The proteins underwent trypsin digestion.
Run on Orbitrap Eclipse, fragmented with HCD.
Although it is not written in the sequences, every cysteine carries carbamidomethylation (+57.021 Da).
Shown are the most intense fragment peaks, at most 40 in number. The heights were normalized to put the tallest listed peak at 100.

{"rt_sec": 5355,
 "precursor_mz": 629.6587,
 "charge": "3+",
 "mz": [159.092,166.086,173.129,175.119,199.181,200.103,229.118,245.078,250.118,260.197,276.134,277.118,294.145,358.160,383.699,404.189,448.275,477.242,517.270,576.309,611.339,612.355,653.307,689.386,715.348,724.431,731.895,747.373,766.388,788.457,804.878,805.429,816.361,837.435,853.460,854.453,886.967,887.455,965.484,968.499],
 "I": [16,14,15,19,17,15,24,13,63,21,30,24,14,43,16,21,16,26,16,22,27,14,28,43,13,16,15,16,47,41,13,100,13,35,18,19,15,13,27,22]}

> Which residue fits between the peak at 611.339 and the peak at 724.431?
A residue mass of 113.084, that of leucine or isoleucine (L/I), matches the observed gap of 113.092.

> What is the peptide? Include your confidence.
NYFRPQIDELYSTIK
Estimated confidence: very strong, 99%

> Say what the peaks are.
a2 250.12 | y2 260.20 | int. IDE 358.16 | y4 448.28 | y5 611.34 | y6 724.43 | y12^2 731.90 | y13^2 805.43 | y7 853.46 | y14^2 886.97 | y8 968.50